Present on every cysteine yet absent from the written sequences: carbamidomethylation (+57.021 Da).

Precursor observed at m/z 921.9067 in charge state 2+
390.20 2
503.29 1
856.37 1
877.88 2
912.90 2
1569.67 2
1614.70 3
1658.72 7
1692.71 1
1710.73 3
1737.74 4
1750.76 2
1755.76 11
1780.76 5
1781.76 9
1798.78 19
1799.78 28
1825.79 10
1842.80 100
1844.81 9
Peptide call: ANPSTTVITESADISQR plus an iron(III) ion in place of three protons (+52.911 Da), site not determined
Confidence: tentative
Observed mass: 1841.799 Da
Peak annotations:
1842.80: p
877.88: y16-NH3++
912.90: p-H2O++
390.20: y3
503.29: y4

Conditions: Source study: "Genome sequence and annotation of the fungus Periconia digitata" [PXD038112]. Organism(s): Periconia digitata. Conditions of this sample: strain: Y3 (CNCM I-4278); material: mycelium. Digest: trypsin. The mass spectrometer used for acquisition was timsTOF Pro.